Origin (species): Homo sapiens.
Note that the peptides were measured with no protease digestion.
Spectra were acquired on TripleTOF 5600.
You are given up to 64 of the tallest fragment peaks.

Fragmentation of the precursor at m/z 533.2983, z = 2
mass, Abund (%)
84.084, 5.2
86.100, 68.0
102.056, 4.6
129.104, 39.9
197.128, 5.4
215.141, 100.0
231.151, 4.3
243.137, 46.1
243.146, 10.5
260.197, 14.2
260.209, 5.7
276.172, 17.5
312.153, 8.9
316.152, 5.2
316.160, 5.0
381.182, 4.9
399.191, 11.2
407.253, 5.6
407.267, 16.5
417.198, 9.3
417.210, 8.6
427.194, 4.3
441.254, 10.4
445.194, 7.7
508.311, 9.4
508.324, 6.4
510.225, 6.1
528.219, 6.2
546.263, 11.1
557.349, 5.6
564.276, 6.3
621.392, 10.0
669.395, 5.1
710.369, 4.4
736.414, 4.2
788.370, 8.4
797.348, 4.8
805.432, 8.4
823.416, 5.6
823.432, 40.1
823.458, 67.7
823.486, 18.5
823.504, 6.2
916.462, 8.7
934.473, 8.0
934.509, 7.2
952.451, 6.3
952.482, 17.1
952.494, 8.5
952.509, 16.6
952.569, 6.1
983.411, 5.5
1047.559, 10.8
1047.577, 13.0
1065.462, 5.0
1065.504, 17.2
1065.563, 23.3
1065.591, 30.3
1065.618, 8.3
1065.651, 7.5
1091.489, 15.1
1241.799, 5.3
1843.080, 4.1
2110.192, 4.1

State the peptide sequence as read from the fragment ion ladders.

The precursor sits at m/z 533.2983 with charge 2+, so the neutral mass is 1064.582 Da.

Start at 19.018 (water plus a proton) and follow the y series from the C-terminus:
y2 260.197: +241.179 = a gap that fits K + L/I (order open)
y3 407.267: +147.070 = F
y4 508.311: +101.044 = T
y5 621.392: +113.081 = L/I
y6 736.414: +115.022 = D
y7 823.458: +87.044 = S
y8 952.494: +129.036 = E
End of the y ladder to MH+: 113.10 = L/I

The b-ion series, read from the N-terminus, with a start of 1.007 (one proton):
b2 243.137: +242.130 = a gap that fits E + L/I, or K + N (order open)
b4 445.194: +202.057 = a gap that fits D + S (order open)
b? 934.473: +489.279 = an unresolved gap
(MH+ - H2O) less the final b ion: 113.11 = L/I

From b 934.473, y 260.197 and the neutral mass: 128.07 = K

The peptide comes out as LESDLTFKI, calculated mass 1064.575 Da. The steps do not tell L from I, so the letters chosen there are not shown by the ladders.

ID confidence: near certain, 99%
Peak assignments:
- a2, 215.141
- y7, 823.458
- b2, 243.137
- precursor, 1065.591
- y3, 407.267
- y2, 260.197
- y5, 621.392
- y4, 508.311
- a4, 417.198
- b3-18, 312.153
- b8-18, 916.462
- y8, 952.494
- y7-18, 805.432
- b7-18, 788.370
- b8, 934.473
- b4, 445.194
- int. SDL, 316.152
- Imm-E, 102.056
- b4-18, 427.194
- y6, 736.414